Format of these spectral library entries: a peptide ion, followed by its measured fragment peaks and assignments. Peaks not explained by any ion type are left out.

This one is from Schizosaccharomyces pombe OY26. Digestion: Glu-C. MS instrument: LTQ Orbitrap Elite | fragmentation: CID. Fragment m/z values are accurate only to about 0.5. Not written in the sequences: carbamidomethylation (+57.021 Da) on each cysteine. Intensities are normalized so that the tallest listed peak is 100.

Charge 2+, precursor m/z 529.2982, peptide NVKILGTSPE
845.5|11% <y8+i>
844.5|33% <y8>
814.5|14% <b8+i>
813.4|67% <b8>
796.4|12% <b8-H2O+i>
795.4|34% <b8-H2O>
727.4|11% <b7+i>
726.4|40% <b7>
716.3|9% <y7>
708.4|8% <b7-H2O>
625.4|8% <b6>
603.3|13% <y6>
569.4|12% <b5+i>
568.3|53% <b5>
490.2|29% <y5>
472.2|17% <y5-H2O or y9²⁺>
455.3|15% <b4>
438.3|6% <b4-NH3>
433.1|6% <y4>
332.1|41% <y3>
245.0|100% <y2>
214.0|9% <b2>
186.0|11% <a2>
Conf.: very strong

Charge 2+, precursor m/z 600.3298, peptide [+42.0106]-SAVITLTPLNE
1034.5|6% <b10-H2O>
900.5|24% <y8>
882.6|12% <y8-H2O>
787.5|47% <y7>
769.4|16% <y7-H2O>
729.5|6% <b7+i>
728.4|71% <b7>
686.4|24% <y6>
627.4|20% <b6>
609.4|50% <b6-H2O>
574.4|7% <y5+i>
573.3|100% <y5>
557.2|5% <y5-NH3+i>
556.3|15% <y5-NH3>
514.3|19% <b5>
496.3|24% <b5-H2O>
472.2|77% <y4>
413.2|33% <b4>
300.1|39% <b3>
Conf.: very strong

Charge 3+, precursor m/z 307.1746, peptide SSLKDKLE
632.4|2% <y5>
504.3|10% <y4>
416.9|92% <y7²⁺>
408.0|8% <y7-H2O²⁺ or y7-NH3²⁺>
373.3|100% <y6²⁺>
316.8|7% <y5²⁺>
261.1|10% <y2>
175.0|10% <b2>
147.0|12% <a2>
Conf.: very strong

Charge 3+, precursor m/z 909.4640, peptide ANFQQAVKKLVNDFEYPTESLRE
1598.8|6% <y13>
1500.8|7% <y12+i>
1499.9|10% <y12>
1386.7|5% <y11+i>
1385.7|6% <y11>
1271.7|17% <y10+i>
1270.7|22% <y10>
1124.4|6% <y9+i>
1123.6|23% <y9>
1105.6|4% <y9-H2O>
1034.0|6% <y17²⁺>
995.6|20% <y8+i>
994.6|46% <y8>
867.2|5% <b15²⁺>
832.5|31% <y7+i>
831.5|100% <y7>
813.6|6% <y7-H2O>
802.6|4% <b14²⁺>
759.5|7% <b7>
742.4|6% <b7-NH3>
734.4|9% <y6>
729.1|8% <b13²⁺>
614.4|6% <b11²⁺>
565.1|4% <b10²⁺>
504.3|7% <y4>
Conf.: very strong

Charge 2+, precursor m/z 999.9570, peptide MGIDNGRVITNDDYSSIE
1651.6|10% <b15>
1565.8|14% <b14+i>
1564.7|21% <b14>
1402.8|9% <b13+i>
1401.7|13% <b13>
1287.7|8% <b12+i>
1286.6|16% <b12>
1172.5|11% <b11+i>
1171.5|20% <b11>
1057.5|18% <b10>
1043.5|10% <y9>
1039.5|15% <b10-H2O>
957.5|32% <b9+i>
956.5|100% <b9>
928.5|12% <a9>
926.5|9% <b17²⁺>
870.1|12% <b16²⁺>
826.8|7% <b15²⁺>
825.4|8% <b8-H2O>
815.4|10% <a8>
783.1|15% <b14²⁺ or y14-H2O²⁺>
744.3|12% <b7>
701.4|14% <b13²⁺>
Conf.: very strong